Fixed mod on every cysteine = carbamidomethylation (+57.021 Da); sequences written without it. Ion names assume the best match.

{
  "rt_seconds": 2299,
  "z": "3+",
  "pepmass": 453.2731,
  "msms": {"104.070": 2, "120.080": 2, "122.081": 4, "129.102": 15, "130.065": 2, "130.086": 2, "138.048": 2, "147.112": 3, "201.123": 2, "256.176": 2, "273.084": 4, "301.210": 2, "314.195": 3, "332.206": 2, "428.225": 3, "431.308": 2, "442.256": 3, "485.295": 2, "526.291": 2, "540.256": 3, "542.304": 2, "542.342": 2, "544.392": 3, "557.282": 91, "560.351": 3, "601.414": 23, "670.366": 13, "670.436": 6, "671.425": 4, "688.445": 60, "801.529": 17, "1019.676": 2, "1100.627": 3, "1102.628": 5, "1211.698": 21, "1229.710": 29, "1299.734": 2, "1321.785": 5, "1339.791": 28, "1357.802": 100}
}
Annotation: 147.112 y1 +K, 431.308 y3 +RK, 544.392 y4 +L, 601.414 y5 +G, 301.210 y5^2, 688.445 y6 +S, 801.529 y7 +I, 1102.628 y9 +WD, 256.176 b2 +RV, 442.256 b3 +W, 557.282 b4 +D, 670.366 b5 +I, 542.304 b9^2, 1211.698 b10 +K, 129.102 y1-18, 130.086 y1-17, 670.436 y6-18, 120.080 b2-17^2, 540.256 b4-17, 1357.802 p, 201.123 int IS
Peptide candidates:
#1 RVWDISGLRKK	0.99
Chemical formula: C61H104N20O15
Cleavages seen: 9 of 10

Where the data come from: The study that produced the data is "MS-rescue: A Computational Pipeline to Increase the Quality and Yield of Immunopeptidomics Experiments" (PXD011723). Origin (species): Homo sapiens. The peptides were analyzed without enzymatic digestion. MS/MS acquired on Orbitrap Fusion Lumos.